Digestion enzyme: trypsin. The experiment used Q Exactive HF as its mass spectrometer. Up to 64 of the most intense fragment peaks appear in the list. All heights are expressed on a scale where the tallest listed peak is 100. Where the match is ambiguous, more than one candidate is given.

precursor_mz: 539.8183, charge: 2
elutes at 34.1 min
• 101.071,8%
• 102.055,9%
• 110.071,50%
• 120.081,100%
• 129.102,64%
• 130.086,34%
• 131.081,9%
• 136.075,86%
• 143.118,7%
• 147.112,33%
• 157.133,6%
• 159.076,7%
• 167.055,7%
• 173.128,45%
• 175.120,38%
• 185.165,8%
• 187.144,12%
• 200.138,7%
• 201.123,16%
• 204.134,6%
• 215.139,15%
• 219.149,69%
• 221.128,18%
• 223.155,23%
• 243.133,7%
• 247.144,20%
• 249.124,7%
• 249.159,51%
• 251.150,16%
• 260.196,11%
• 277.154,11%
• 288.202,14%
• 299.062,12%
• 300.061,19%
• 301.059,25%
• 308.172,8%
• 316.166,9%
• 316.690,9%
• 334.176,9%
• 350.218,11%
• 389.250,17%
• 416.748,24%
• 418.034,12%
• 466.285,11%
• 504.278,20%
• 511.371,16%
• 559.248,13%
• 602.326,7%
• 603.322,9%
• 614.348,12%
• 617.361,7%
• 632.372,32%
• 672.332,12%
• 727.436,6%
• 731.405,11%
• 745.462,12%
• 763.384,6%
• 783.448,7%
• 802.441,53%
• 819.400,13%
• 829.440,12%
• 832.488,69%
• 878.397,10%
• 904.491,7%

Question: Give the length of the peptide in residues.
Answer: It has 9 residues.

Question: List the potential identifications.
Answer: FVSLKDTIR - 99%

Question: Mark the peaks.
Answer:
y1	175.12
y2	288.20
y3	389.25
y4	504.28
y5	632.37
y5++	316.69
y6	745.46
y7	832.49
y7++	416.75
y8++	466.29
b2	247.14
b3	334.18
b3-H2O	316.17
a2	219.15
imm(F)	120.08